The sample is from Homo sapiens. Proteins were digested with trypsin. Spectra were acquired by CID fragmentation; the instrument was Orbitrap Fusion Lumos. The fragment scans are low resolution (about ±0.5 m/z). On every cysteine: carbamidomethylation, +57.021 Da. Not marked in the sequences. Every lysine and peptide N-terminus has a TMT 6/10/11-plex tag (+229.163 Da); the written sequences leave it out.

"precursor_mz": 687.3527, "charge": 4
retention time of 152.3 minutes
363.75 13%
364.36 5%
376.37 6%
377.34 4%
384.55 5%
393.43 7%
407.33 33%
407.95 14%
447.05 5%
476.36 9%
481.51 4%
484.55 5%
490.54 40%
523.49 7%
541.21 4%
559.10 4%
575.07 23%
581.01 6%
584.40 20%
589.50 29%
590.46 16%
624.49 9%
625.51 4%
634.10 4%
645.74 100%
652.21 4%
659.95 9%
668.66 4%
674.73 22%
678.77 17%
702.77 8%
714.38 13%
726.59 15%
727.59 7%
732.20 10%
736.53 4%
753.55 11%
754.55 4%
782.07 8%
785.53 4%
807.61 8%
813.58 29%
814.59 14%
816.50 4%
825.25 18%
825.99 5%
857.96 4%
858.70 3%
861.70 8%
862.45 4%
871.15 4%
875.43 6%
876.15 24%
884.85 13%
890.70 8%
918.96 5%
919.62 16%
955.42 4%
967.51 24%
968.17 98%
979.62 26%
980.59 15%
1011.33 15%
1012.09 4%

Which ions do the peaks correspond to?
y1 +K 376.37, y2 +F 523.49, y3 +T 624.49, y4 +E 753.55, y6 +PE 979.62, y6^2 490.54, y9^2 +CWH 732.20, y11^2 +SV 825.25, y12^2 +M 890.70, y13^2 +G 918.96, y14^3 +P 645.74, y15^2 +S 1011.33, y15^3 674.73, b2 +FV 476.36, b3 +L 589.50, b4 +H 726.59, b4^2 363.75, b5 +S 813.58, b5^2 407.33, b13^2 884.85, y4-17 736.53, y14^2 or b7 967.51, y3 iso1 625.51, b4 iso1 727.59, y4 iso1 754.55, b5 iso1 814.59, y6 iso1 980.59

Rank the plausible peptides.
FVLHSPGMSVCWHPEETFK
How sure: 99%
Next best: none

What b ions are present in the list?
b2, b3, b4, b5 and b13.

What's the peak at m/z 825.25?
m/z 825.25 represents y11^2, namely the last 11 residues (SVCWHPEETFK), charge 2+.